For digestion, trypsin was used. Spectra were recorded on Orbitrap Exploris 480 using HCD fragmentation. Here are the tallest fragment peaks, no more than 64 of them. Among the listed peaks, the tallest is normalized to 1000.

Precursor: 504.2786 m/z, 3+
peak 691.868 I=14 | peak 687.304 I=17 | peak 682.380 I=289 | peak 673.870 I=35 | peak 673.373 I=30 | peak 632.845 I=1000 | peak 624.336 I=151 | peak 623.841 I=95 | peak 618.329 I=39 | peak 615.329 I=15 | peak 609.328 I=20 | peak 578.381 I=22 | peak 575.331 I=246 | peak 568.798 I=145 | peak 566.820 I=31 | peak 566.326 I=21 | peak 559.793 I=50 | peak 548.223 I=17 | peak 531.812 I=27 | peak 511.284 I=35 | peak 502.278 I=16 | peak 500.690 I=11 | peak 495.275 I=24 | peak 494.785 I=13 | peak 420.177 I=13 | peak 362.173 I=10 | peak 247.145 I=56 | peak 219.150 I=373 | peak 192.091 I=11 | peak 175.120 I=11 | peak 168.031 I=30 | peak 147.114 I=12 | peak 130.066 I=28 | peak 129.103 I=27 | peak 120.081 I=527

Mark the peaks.
  147.114 y1 +K
  578.381 y4 +RFK
  531.812 y9^2+
  575.331 y10^2+ +S
  632.845 y11^2+ +D
  682.380 y12^2+ +V
  247.145 b2 +FV
  362.173 b3 +D
  129.103 y1-H2O
  494.785 y8-NH3^2+
  566.326 y10-H2O^2+
  566.820 y10-NH3^2+
  623.841 y11-H2O^2+
  624.336 y11-NH3^2+
  673.373 y12-H2O^2+
  673.870 y12-NH3^2+
  219.150 a2
  120.081 immonium F

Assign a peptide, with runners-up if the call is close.
FVDSGGRVDRFKK 99%

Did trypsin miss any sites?
Yes, 3; the enzyme did not cut after R7, R10 and K12.

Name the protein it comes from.
Large ribosomal subunit protein bL31 (rpmE, A0A8S0W1R1), residues 49 to 61.

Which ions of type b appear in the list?
b2 and b3.